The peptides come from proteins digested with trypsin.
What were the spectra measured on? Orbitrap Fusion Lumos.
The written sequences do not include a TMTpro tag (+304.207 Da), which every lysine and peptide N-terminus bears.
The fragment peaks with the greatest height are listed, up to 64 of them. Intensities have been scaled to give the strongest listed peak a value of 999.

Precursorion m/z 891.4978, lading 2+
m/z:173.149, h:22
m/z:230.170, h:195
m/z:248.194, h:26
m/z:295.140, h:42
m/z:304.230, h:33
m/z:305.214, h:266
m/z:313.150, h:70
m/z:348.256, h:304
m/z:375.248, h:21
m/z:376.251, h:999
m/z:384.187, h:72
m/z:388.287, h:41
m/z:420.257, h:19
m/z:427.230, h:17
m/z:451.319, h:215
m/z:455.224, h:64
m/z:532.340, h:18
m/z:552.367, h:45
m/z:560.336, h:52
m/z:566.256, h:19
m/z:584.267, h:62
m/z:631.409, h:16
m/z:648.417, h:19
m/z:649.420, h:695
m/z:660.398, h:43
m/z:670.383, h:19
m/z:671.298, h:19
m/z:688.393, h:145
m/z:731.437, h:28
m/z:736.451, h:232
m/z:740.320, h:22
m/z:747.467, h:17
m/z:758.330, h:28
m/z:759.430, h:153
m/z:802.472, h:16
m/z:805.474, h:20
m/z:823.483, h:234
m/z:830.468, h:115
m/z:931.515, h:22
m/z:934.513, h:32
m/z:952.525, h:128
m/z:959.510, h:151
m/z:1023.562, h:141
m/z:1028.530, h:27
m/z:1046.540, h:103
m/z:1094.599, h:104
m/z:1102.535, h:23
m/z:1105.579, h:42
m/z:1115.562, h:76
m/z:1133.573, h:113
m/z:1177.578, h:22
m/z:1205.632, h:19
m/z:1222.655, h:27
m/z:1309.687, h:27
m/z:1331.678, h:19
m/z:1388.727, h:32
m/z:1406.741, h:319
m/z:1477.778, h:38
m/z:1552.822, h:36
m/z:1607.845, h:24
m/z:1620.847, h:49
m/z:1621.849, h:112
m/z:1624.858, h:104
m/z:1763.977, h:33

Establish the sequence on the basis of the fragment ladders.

Given a precursor m/z of 891.4978 and a charge of 2+, the neutral mass equals 1780.981 Da.

y-ion ladder, read starting at the C-terminus, from H2O plus a proton (19.018):
y1 451.319: +432.301 = K(+304.21)
y2 552.367: +101.048 = T
y3 649.420: +97.053 = P
y4 736.451: +87.031 = S
y5 823.483: +87.032 = S
y6 952.525: +129.042 = E
y7 1023.562: +71.037 = A
y8 1094.599: +71.037 = A
y9 1222.655: +128.056 = Q
y10 1309.687: +87.032 = S
y11 1406.741: +97.054 = P
Last y ion to MH+: 375.25 = A with the terminal +304.21

b series, N-terminal end first, starting from the mass of a proton (1.007):
b1 376.251: +375.244 = A with the terminal +304.21
b3 560.336: +184.085 = a gap that could be P + S
b4 688.393: +128.057 = Q
b5 759.430: +71.037 = A
b6 830.468: +71.038 = A
b7 959.510: +129.042 = E
b8 1046.540: +87.030 = S
b9 1133.573: +87.033 = S
b11 1331.678: +198.105 = a gap that could be P + T
The whole peptide (MH+ - H2O) lies 432.30 above the last b ion, matching K(+304.21)

Peptide: APSQAAESSPTK | calculated mass: 1780.982 Da.

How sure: near certain
Fragment ions: {"451.319": "y1 +K", "552.367": "y2 +T", "649.420": "y3 +P", "736.451": "y4 +S", "823.483": "y5 +S", "952.525": "y6 +E", "1023.562": "y7 +A", "1094.599": "y8 +A", "1222.655": "y9 +Q", "1309.687": "y10 +S", "1406.741": "y11 +P", "376.251": "b1 +A", "560.336": "b3 +PS", "688.393": "b4 +Q", "759.430": "b5 +A", "830.468": "b6 +A", "959.510": "b7 +E", "1046.540": "b8 +S", "1133.573": "b9 +S", "1331.678": "b11 +PT", "631.409": "y3-H2O", "805.474": "y5-H2O", "934.513": "y6-H2O", "1205.632": "y9-NH3", "1388.727": "y11-H2O", "670.383": "b4-H2O", "1028.530": "b8-H2O", "1115.562": "b9-H2O", "348.256": "a1", "532.340": "a3", "660.398": "a4", "731.437": "a5", "802.472": "a6", "931.515": "a7", "1105.579": "a9", "295.140": "internal-PSQ-H2O", "313.150": "internal-PSQ", "384.187": "internal-PSQA", "455.224": "internal-PSQAA", "584.267": "internal-PSQAAE", "305.214": "tag ion"}